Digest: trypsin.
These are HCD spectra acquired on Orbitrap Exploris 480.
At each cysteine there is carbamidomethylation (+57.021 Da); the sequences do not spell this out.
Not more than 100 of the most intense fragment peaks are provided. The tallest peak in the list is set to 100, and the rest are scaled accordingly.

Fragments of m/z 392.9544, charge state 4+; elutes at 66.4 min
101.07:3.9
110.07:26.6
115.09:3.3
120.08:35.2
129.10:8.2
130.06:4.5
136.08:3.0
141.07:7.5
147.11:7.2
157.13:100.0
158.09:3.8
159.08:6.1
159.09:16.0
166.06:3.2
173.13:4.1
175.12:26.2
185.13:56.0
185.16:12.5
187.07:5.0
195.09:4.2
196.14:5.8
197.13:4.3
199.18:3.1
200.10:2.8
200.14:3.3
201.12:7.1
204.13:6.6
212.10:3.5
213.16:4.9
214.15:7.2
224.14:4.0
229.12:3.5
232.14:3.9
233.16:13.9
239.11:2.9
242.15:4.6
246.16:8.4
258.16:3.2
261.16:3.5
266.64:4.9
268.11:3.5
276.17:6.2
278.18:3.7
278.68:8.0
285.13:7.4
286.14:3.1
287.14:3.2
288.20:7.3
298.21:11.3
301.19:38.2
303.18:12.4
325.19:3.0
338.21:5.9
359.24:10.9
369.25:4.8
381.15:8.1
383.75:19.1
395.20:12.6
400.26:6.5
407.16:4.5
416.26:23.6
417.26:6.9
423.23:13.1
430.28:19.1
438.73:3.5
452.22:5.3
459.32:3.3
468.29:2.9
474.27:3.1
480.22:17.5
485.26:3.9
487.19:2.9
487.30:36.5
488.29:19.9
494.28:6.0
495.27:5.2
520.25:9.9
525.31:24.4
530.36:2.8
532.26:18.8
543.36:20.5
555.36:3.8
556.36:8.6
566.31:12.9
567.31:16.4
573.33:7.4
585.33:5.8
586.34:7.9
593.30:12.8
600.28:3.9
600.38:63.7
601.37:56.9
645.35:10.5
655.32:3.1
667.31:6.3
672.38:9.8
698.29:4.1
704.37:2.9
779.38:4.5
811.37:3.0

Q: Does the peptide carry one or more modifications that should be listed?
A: Nope.

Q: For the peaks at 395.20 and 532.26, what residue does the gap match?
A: Here the gap is 137.06, a match for histidine (H) with its residue mass of 137.06.

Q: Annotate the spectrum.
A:
110.07,H immonium
120.08,F immonium
136.08,Y immonium
158.09,y1-NH3
175.12,y1
232.14,y2
233.16,a2
261.16,b2
266.64,y4++
395.20,y3
485.26,y8++
532.26,y4
600.28,b5
645.35,y5
811.37,b7

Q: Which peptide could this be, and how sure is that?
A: LFHDSPNILHYGR - 0.99

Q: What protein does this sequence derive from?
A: Methionine aminopeptidase (map1, Q1MHK2, Rhizobium johnstonii), residues 189 to 201 (shared; other genes: 1).

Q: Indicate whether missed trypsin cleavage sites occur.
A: There are none.